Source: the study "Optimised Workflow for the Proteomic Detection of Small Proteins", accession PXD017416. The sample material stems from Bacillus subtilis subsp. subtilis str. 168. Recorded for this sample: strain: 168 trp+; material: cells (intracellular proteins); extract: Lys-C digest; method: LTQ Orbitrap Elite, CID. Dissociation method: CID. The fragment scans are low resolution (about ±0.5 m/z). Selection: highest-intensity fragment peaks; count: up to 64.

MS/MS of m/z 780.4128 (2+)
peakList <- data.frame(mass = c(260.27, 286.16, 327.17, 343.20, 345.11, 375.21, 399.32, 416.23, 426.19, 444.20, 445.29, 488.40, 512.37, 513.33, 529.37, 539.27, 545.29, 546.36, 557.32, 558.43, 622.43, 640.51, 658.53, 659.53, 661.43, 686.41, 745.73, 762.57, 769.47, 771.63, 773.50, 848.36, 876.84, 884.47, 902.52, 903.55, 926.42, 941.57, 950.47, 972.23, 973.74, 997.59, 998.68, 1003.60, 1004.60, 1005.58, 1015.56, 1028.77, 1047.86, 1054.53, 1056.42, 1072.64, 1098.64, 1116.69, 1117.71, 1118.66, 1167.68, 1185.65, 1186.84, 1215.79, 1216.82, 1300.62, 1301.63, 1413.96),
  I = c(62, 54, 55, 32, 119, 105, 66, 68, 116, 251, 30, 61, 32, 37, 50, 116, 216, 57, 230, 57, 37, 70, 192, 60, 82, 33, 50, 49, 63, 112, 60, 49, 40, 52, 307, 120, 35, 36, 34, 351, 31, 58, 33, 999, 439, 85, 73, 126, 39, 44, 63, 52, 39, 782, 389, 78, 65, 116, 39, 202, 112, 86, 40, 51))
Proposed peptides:
  TGGEVITEDLGLDLK (99%)
Modified residues: none; Formula: C67H114N16O26; Calculated monoisotopic mass: 1558.8090 Da; Precursor error: +1.3 ppm; Intensity explained: 78%; Cleavages seen: 9 of 14
Annotated peaks:
260.27  y2
327.17  b4-H2O
345.11  b4
375.21  y3
416.23  a5
426.19  b5-H2O
444.20  b5
445.29  b5 13C
488.40  y4
529.37  a6
539.27  b6-H2O
545.29  y5
546.36  y5 13C
557.32  b6
558.43  b6 13C
658.53  y6 or b7
769.47  b8-H2O
771.63  parent-H2O++
773.50  y7
902.52  y8
903.55  y8 13C
997.59  b10-H2O
998.68  b10-H2O 13C
1003.60  y9
1004.60  y9 13C
1015.56  b10
1054.53  b11-H2O
1072.64  b11
1098.64  y10-H2O
1116.69  y10
1117.71  y10 13C
1167.68  b12-H2O
1185.65  b12
1186.84  b12 13C
1215.79  y11
1216.82  y11 13C
1300.62  b13
1301.63  b13 13C